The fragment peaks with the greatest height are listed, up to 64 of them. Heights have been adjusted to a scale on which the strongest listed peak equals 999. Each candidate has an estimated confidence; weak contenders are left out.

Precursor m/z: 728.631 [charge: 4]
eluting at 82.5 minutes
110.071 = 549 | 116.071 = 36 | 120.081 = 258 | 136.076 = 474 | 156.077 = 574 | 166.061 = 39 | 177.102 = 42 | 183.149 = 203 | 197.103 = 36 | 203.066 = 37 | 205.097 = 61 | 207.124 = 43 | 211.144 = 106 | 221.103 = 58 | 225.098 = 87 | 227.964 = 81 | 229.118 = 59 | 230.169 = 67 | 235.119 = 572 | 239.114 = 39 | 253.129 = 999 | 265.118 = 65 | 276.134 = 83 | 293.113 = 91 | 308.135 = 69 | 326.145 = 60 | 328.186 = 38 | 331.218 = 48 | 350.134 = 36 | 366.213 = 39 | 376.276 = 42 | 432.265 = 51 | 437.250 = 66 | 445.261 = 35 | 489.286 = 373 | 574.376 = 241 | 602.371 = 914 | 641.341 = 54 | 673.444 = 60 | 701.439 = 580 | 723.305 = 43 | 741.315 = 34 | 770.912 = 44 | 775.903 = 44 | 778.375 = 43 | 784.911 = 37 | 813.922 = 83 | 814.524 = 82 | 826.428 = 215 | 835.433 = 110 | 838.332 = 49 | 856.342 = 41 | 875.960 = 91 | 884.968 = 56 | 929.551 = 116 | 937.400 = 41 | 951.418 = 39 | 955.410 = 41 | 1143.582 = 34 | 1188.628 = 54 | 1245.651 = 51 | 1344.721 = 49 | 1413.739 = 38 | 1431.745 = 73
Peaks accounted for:
ion	m/z
H immonium	110.07
F immonium	120.08
Y immonium	136.08
y1	156.08
internal GF-CO	177.10
internal PI-CO	183.15
internal SH-CO	197.10
internal DS	203.07
internal GF	205.10
internal PI	211.14
internal HT-H2O	221.10
internal SH	225.10
internal LD	229.12
whole tag	230.17
y2-H2O	235.12
internal HT	239.11
y2	253.13
internal YE-CO	265.12
internal GFA	276.13
internal YE	293.11
internal SHT-H2O	308.14
internal SHT	326.15
internal VLD	328.19
b1	331.22
internal YEG	350.13
y3	366.21
b2	432.27
y4	437.25
b3	489.29
a4	574.38
b4	602.37
y6	641.34
a5	673.44
b5	701.44
b14-H2O++	775.90
b14++	784.91
b6	814.52
b15-H2O++	826.43
b15++	835.43
b16-H2O++	875.96
b16++	884.97
b7	929.55
y10	1143.58
b10	1188.63
b11	1245.65
b12	1344.72
b13-H2O	1413.74
b13	1431.75
Peptide: (tmt)-TTGIVLDSGDGVSHTVPIYEGFALPH
Confidence: 99%
Alternative assignments: none close
Elemental formula: C129[13C]4H204N31[15N]O41
Intensity explained: 92%
Cleavages seen: 19 of 25
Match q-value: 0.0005
Protein: Actin, indirect flight muscle (Act88F, P83967)
Residues: 149-174
Precursor neutral mass: 2910.495 Da
Peptide ends: one end was not made by the enzyme
Stretches of unproven order: S8-D10, P17-E20, G21-F22

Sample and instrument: Sampled organism(s): Drosophila melanogaster. Recorded for this sample: material: embryos; time: 18-24 h after egg laying; extract: anti-HA immunoprecipitation; mixed conditions: BRWD3-HA IP and Oregon-R control IP, 3 replicates each. Proteins were subjected to digestion with trypsin. Run on Orbitrap Fusion, fragmented with HCD.